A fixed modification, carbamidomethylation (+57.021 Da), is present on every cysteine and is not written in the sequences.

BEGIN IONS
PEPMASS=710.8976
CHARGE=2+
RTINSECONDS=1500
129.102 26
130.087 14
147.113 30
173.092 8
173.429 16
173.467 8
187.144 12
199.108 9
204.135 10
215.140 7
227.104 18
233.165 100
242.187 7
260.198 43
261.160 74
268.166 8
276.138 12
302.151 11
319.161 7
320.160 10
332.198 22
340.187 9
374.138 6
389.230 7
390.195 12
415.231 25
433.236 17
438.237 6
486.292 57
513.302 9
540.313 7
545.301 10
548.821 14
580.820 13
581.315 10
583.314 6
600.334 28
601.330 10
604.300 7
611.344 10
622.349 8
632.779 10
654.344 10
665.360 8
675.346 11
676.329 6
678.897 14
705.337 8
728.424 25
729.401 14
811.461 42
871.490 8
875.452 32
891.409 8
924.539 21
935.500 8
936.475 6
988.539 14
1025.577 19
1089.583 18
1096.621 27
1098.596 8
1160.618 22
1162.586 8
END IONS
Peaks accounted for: a2 = 233.165; b2 = 261.160; y4 = 486.292; y2 = 260.198; y7-64 = 811.461; y7 = 875.452; y1 = 147.113; y5 = 600.334; y1-18 = 129.102; b4-18 = 415.231; y6 = 728.424; b3 = 332.198; y10 = 1160.618; internal-PE = 227.104; y9 = 1089.583; y8 = 988.539; y1-17 = 130.087; p-64^2+ = 678.897; y10-64^2+ = 548.821; y10^2+ = 580.820; internal-M(ox)K = 276.138; internal-TI-28 = 187.144; internal-FAT-18 = 302.151; b6-18 = 675.346; y11^2+ = 654.344; y9^2+ = 545.301; internal-FAT = 320.160; y9-64^2+ = 513.302; internal-PEL = 340.187; internal-PE-28 = 199.108; b8 = 935.500; internal-AT = 173.092; internal-TI = 215.140; y2-18 = 242.187; y7^2+ = 438.237; y5-17 = 583.314
Plausible peptides:
#1 LFATIM(ox)KNPELK [0.99]
Mods: oxidation on M6
Chemical formula: C65H109N15O18S
Calculated mass: 1419.7796 Da
Mass error: +0.8 ppm
Matched intensity: 72%
Bonds covered: 10 of 11
From protein: Aminotransferase (HMPREF0397_0747, D5RC12)
Position in protein: 306-317
Residues the ladder does not order: P9-E10

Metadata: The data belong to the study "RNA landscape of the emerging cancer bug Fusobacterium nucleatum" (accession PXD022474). The sample material stems from Fusobacterium nucleatum subsp. nucleatum ATCC 23726. Digest: trypsin. Run on Orbitrap Fusion, fragmented with HCD.